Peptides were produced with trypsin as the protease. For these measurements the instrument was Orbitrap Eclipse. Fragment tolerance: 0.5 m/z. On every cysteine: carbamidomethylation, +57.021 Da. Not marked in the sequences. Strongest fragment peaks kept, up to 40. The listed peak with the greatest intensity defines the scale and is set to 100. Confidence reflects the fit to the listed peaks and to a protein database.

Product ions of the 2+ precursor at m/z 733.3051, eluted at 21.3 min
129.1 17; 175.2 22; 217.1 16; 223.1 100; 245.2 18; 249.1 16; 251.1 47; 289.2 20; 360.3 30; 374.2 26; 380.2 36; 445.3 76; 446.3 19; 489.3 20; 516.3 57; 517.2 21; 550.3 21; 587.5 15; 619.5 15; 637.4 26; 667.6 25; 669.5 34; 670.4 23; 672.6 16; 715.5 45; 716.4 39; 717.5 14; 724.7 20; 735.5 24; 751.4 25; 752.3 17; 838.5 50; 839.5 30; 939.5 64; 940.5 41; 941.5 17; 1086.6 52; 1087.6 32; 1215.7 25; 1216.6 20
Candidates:
  SYEFTSNSCSQR - 0.99
PTMs: only the fixed ones
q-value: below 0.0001
Order not shown by the fragments: S1-Y2, C9-Q11
What each peak is:
mz,ion
175.2,y1
550.3,y4
637.4,y5
751.4,y6
838.5,y7
939.5,y8
1086.6,y9
1215.7,y10
251.1,b2
380.2,b3
715.5,b6
619.5,y5-H2O
223.1,a2
724.7,precursor-H2O 2+
839.5,y7 iso1
940.5,y8 iso1
1087.6,y9 iso1
1216.6,y10 iso1